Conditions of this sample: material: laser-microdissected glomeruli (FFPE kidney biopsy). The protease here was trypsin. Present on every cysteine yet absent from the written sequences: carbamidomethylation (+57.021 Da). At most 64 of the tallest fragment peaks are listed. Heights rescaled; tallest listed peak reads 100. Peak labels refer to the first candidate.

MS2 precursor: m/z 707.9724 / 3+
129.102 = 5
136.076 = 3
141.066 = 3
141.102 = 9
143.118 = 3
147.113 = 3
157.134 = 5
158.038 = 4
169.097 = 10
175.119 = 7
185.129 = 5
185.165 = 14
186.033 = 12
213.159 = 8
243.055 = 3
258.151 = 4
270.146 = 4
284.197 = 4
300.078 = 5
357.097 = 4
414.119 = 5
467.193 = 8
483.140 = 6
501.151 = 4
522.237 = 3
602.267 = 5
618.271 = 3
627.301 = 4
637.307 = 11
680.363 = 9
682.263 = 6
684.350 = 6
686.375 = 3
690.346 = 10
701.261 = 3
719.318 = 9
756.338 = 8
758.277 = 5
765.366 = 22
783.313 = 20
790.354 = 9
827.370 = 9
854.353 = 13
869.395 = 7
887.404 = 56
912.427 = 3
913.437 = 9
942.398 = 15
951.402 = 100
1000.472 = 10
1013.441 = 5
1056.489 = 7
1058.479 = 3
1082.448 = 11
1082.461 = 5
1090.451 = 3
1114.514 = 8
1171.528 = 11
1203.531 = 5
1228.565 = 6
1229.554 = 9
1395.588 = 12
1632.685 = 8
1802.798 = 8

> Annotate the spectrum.
a2	157.134
y1	175.119
b2	185.129
PAT internal	270.146
y8-H2O^2	467.193
y4	522.237
y5-CH4SO	618.271
b7	627.301
y5	682.263
y6-CH4SO	719.318
b8	756.338
y6	783.313
y7-CH4SO	790.354
b9	827.370
y7	854.353
y8-CH4SO	887.404
b10	942.398
y8	951.402
b11	1013.441
b12-H2O	1082.461

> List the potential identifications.
ALGPAGCEADASAPATCAEM[Oxidation]R
Est. probability: 99%